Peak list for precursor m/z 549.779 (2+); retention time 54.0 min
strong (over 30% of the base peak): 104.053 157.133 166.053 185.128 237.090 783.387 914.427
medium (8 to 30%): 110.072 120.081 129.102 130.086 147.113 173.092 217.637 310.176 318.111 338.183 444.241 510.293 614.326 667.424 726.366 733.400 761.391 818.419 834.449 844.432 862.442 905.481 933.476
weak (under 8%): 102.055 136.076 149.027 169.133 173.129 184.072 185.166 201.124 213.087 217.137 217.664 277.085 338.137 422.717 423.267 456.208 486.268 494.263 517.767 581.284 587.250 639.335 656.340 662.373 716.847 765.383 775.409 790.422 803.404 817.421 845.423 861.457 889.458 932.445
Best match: ALMGSESLYK
P(correct): 99%
Lower-ranked matches: none
Intensity explained: 47%
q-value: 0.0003
Protein: Rap1 GTPase-GDP dissociation stimulator 1 (Rap1gds1, E9Q912)
Protein positions: 561-570
Organism: Mus musculus
Precursor neutral mass: 1097.543 Da
Specificity: one end was not made by the enzyme
Peak identities: 102.055 -> immonium E, 104.053 -> immonium M, 129.102 -> y1-H2O, 130.086 -> y1-NH3, 136.076 -> immonium Y, 147.113 -> y1, 157.133 -> a2, 173.129 -> int. SL-CO, 185.128 -> b2, 201.124 -> int. SL, 310.176 -> y2, 510.293 -> y4, 639.335 -> y5, 726.366 -> y6, 765.383 -> y7-H2O, 783.387 -> y7, 914.427 -> y8

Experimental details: The analysed material came from Mus musculus. Sample details: strain: C57BL/10J; extract: SDS lysate, MED FASP LysC and trypsin digest. The peptides come from proteins digested with trypsin. Fragmentation: HCD; instrument: Q Exactive HF.